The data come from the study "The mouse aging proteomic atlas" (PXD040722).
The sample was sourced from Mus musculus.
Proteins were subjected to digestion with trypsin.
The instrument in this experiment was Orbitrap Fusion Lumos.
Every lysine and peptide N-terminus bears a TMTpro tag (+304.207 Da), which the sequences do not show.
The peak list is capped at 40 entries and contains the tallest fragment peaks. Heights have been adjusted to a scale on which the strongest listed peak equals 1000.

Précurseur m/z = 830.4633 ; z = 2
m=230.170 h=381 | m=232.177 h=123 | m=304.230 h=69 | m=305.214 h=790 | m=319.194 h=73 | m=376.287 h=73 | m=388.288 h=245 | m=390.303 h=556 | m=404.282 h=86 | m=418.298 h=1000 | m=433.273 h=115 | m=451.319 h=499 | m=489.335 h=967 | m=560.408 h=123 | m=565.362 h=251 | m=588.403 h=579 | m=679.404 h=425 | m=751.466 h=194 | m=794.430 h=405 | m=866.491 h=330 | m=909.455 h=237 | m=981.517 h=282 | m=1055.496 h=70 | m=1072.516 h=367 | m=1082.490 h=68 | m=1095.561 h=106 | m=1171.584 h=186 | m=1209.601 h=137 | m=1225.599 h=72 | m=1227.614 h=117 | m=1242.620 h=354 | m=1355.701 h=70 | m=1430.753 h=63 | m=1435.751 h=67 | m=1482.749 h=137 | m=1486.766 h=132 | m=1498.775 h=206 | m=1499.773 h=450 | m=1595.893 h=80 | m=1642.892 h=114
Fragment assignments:
- intact tag, 305.214
- a1+, 390.303
- b1+, 418.298
- y1+, 451.319
- b2+, 489.335
- a3+, 560.408
- y2+, 565.362
- b3+, 588.403
- y3+, 679.404
- b4+, 751.466
- y4+, 794.430
- b5+, 866.491
- y5+, 909.455
- b6+, 981.517
- y6-NH3+, 1055.496
- y6+, 1072.516
- b7+, 1095.561
- y7+, 1171.584
- b8+, 1209.601
- y8-NH3+, 1225.599
- y8+, 1242.620
What it could be:
#1 IAVYDDNNK (confidence 99%)
Molecular formula: C61[13C]14H120N14[15N]4O23; Monoisotopic mass: 1658.9125 Da; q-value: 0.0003; Protein match: 1-phosphatidylinositol 4,5-bisphosphate phosphodiesterase (Plcb4, Q91UZ1); Position in protein: 772-780; Protein's organism: Mus musculus; Precursor neutral mass: 1658.912 Da; Stretches of unproven order: none